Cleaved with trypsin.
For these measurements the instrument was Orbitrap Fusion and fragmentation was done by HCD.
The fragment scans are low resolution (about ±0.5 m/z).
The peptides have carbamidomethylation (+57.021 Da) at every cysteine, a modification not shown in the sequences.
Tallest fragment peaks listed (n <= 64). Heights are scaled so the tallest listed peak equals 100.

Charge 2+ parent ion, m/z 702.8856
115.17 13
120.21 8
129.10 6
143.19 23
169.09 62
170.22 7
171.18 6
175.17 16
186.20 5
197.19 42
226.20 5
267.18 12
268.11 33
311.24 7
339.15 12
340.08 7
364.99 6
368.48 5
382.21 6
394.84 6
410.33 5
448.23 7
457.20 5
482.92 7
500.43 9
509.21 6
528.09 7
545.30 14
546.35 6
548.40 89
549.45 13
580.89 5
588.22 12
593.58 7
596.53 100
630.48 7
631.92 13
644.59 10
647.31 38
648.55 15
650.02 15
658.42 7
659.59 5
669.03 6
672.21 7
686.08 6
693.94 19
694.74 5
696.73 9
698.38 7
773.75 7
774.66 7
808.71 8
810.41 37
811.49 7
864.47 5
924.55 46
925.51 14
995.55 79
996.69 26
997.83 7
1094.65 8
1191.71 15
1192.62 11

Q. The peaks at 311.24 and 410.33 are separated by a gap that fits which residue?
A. The gap comes to 99.09. The residue that fits is valine (V), residue mass 99.07.

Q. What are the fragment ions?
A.
mz,ion
175.17,y1 +R
548.40,y4 +PYI
647.31,y5 +V
810.41,y6 +Y
924.55,y7 +N
995.55,y8 +A
1094.65,y9 +V
1191.71,y10 +P
596.53,y10++
631.92,y11++ +A
143.19,b2 +AA
311.24,b4 +AP
410.33,b5 +V
630.48,y5-NH3
115.17,a2
186.20,a3
382.21,a5
693.94,prec-H2O++
549.45,y4 isotope
811.49,y6 isotope
925.51,y7 isotope
996.69,y8 isotope
1192.62,y10 isotope

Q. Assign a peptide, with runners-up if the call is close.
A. AAAPVANYVPYIR (confidence 0.99)

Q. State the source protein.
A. Endoribonuclease L-PSP (BK022_25960, A0A1S1P1T9), residues 18 to 30.

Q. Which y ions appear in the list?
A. y1, y4, y5, y6, y7, y8, y9, y10 and y11.

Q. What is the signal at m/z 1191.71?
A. The peak at m/z 1191.71 is the ion y10, which here means the last 10 residues (PVANYVPYIR), charge 1+.